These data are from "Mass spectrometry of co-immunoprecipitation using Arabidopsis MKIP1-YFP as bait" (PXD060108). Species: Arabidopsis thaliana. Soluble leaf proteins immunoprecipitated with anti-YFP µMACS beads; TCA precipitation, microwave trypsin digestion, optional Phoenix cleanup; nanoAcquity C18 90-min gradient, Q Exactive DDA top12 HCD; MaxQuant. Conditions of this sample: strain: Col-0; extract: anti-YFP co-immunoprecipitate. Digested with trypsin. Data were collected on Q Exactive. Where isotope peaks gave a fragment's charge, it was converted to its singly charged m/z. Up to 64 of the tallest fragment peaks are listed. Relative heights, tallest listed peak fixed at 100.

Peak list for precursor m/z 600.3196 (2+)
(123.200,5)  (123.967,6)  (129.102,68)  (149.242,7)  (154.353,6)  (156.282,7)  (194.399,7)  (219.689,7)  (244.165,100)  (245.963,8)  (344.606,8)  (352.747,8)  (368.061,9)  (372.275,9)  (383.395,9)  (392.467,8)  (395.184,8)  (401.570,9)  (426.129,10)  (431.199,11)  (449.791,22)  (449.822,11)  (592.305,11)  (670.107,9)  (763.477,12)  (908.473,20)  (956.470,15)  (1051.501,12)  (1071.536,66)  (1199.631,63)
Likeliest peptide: KYYTDTALPK
Certainty: 90%
Modifications: none
Elemental formula: C56H86N12O17
Calculated monoisotopic mass: 1198.6234 Da
Precursor error: +1.0 ppm
Cleavages seen: 3 of 9
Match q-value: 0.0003
Measured neutral mass: 1198.625 Da
Order not fixed by the main ion series: Y3-L8, P9-K10
Peak assignments:
(123.200,5)[?]  (123.967,6)[?]  (129.102,68)[y1-H2O]  (149.242,7)[?]  (154.353,6)[?]  (156.282,7)[?]  (194.399,7)[?]  (219.689,7)[?]  (244.165,100)[y2]  (245.963,8)[?]  (344.606,8)[?]  (352.747,8)[?]  (368.061,9)[?]  (372.275,9)[?]  (383.395,9)[?]  (392.467,8)[?]  (395.184,8)[?]  (401.570,9)[?]  (426.129,10)[?]  (431.199,11)[?]  (449.791,22)[?]  (449.822,11)[?]  (592.305,11)[?]  (670.107,9)[?]  (763.477,12)[?]  (908.473,20)[y8]  (956.470,15)[b8]  (1051.501,12)[?]  (1071.536,66)[y9]  (1199.631,63)[parent]